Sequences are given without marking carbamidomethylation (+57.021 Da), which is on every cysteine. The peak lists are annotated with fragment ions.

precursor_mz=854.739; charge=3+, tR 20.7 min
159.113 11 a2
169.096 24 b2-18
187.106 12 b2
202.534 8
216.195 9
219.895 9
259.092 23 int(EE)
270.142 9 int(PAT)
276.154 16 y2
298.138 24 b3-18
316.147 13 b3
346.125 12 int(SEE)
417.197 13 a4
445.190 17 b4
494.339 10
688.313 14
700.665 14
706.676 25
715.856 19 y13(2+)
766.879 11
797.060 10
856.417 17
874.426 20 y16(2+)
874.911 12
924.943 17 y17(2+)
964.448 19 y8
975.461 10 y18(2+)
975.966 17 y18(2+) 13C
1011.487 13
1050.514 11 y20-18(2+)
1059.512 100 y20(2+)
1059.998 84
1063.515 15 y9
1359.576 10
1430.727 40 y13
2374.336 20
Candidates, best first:
#1 VSEEPATTSETPAAQVTESQKDEK - 0.90
Mods: none; Chemical formula: C105H172N28O46; Theoretical neutral mass: 2561.1981 Da; Matched intensity: 62%; From protein: AT hook Transcription Factor family (attf-2, O17406); Location: 64-87; Organism: Caenorhabditis elegans; Precursor neutral mass: 2561.195 Da

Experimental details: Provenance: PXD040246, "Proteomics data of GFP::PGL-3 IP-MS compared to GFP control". Organism: Caenorhabditis elegans. Sample conditions: material: embryos; treatment: heat stress (26 °C); extract: GFP-Trap immunoprecipitation. The proteins were cleaved with trypsin. Instrument = Orbitrap Exploris 480; fragmentation = HCD.